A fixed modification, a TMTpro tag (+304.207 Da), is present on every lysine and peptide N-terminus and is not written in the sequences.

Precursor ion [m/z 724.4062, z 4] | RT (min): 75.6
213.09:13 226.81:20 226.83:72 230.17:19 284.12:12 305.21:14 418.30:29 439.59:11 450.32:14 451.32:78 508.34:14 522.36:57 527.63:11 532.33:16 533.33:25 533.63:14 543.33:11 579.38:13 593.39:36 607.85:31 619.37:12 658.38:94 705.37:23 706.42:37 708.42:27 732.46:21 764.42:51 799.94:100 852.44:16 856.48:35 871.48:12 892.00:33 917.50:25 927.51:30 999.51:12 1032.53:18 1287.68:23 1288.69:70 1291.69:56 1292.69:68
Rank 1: AKYNETPDALAALGYDAAK, 99%
Mods: only the fixed ones | Chemical formula: C112[13C]21H211N25[15N]6O39 | Intensity explained: 50% | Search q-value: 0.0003 | Protein: Branched-chain amino acid ABC transporter, amino acid-binding protein (Bd3385, Q6MHZ9) | Protein's organism: Bdellovibrio bacteriovorus | Precursor neutral mass: 2893.596 Da | Stretches of unproven order: A1-N4, P7-D8, L13-G14
Matched peaks:
213.09 PD internal
284.12 PDA internal
305.21 cleaved tag
451.32 y1
522.36 y2
543.33 b4++
593.39 y3
607.85 b5++
658.38 b6++
708.42 y4
764.42 b8++
799.94 b9++
856.48 b10++
871.48 y5
892.00 b11++
927.51 b12++

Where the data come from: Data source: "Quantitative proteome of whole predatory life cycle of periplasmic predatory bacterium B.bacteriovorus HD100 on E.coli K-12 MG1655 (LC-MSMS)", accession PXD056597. This sample is of Bdellovibrio bacteriovorus HD100 origin. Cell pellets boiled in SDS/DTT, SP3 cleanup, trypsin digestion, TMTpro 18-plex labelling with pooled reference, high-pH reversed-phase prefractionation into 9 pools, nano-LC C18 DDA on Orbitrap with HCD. Sample details: strain: HD100 and K-12 MG1655; material: cell pellet; genotype: wild type; medium: Ca/HEPES buffer. Peptides were produced with trypsin as the protease. Instrument = Orbitrap Fusion Lumos.